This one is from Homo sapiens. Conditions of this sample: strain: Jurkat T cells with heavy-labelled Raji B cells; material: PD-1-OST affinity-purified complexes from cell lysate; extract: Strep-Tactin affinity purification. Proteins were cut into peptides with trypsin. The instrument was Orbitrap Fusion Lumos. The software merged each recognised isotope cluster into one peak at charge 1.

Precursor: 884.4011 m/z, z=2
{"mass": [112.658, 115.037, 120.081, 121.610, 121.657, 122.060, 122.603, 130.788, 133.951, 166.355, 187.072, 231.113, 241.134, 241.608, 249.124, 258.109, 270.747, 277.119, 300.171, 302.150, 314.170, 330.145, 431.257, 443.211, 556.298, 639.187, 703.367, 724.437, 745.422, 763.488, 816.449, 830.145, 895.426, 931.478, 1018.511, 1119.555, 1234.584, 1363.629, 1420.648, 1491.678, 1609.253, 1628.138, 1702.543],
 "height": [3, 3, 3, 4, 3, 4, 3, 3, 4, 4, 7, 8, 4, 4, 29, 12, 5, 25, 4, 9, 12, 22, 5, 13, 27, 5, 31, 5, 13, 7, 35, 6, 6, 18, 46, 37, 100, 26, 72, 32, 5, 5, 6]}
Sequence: EFAGEDTSDLFLEER(+10.01), confident, 99%
Mods: a heavy SILAC label on R15
Calculated monoisotopic mass: 1766.7874 Da
Error: +0.1 ppm
Intensity explained: 81%
Bonds covered: 12 of 14
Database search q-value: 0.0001
Protein match: Exportin-1 (XPO1, O14980)
Protein positions: 1024-1038
Protein's organism: Homo sapiens
Annotated peaks: 314.17 = y2 +ER(+10.01) | 443.21 = y3 +E | 556.30 = y4 +L | 703.37 = y5 +F | 816.45 = y6 +L | 931.48 = y7 +D | 1018.51 = y8 +S | 1119.56 = y9 +T | 1234.58 = y10 +D | 1363.63 = y11 +E | 1420.65 = y12 +G | 1491.68 = y13 +A | 277.12 = b2 +EF | 330.15 = b3-H2O | 249.12 = a2 | 187.07 = int(GE) | 258.11 = int(AGE) | 120.08 = imm(F)